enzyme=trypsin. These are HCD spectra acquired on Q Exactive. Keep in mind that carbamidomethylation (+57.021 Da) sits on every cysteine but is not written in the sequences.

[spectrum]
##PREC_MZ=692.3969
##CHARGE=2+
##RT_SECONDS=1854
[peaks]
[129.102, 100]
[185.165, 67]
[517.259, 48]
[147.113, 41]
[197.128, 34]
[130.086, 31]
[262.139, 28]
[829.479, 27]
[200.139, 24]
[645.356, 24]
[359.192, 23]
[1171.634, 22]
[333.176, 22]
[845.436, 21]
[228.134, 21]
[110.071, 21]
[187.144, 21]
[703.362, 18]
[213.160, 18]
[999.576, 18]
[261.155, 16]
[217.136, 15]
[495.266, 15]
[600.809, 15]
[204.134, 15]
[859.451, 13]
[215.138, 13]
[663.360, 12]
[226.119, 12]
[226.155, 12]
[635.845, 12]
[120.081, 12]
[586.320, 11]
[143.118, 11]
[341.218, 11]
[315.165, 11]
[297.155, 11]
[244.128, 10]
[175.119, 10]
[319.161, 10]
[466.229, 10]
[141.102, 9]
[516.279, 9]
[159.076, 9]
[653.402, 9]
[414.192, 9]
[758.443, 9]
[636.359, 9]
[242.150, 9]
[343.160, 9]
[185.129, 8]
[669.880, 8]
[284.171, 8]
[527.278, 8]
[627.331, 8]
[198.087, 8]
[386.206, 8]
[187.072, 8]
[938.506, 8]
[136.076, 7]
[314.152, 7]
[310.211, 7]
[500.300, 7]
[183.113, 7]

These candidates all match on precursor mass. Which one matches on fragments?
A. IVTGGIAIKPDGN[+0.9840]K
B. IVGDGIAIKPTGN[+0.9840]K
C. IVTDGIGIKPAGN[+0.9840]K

The answer is B.

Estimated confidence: 98%
Marked peaks:
147.113  y1
262.139  y2
319.161  y3
517.259  y5
645.356  y6
758.443  y7
829.479  y8
999.576  y10
500.300  y10(2+)
1171.634  y12
586.320  y12(2+)
635.845  y13(2+)
213.160  b2
129.102  y1-H2O
130.086  y1-NH3
244.128  y2-H2O
627.331  y13-NH3(2+)
185.165  a2
242.150  int(GIA)
343.160  int(GDGI)